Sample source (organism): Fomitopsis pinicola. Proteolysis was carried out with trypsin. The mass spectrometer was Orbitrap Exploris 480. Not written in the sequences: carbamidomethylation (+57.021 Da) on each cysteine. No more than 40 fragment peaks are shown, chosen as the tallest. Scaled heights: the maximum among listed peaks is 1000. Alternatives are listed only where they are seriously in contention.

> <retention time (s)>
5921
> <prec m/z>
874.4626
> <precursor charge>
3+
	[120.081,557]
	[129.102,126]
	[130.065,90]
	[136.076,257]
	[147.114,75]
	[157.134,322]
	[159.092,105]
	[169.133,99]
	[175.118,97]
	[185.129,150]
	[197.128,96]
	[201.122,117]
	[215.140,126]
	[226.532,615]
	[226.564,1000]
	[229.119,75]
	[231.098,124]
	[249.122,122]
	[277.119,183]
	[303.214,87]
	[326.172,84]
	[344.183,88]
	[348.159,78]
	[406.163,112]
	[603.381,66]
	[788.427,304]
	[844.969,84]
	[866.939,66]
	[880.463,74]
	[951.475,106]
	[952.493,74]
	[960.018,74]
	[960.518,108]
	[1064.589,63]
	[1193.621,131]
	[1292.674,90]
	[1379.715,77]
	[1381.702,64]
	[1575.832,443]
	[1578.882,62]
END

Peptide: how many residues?
Residue count: 23.

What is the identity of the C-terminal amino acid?
Lysine, K.

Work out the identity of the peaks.
- y1 +K, 147.114
- y2 +R, 303.214
- y7, 880.463
- y8 +A, 951.475
- y9 +L, 1064.589
- y10 +E, 1193.621
- y11 +V, 1292.674
- y12 +S, 1379.715
- y14 +PV, 1575.832
- y14²⁺, 788.427
- y15²⁺ +I, 844.969
- y17²⁺ +TE, 960.018
- b2 +AI, 185.129
- y1-H2O, 129.102
- a2, 157.134
- internal-ELT-H2O, 326.172
- internal-ELT, 344.183
- internal-FEE, 406.163
- immonium F, 120.081
- y17²⁺ 13C, 960.518

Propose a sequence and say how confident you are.
AIFEELTEIPVSVELASDFLDRK
ID confidence: 99%

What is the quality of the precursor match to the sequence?
m/z calculated: 874.4618. Resulting error: +0.9 ppm.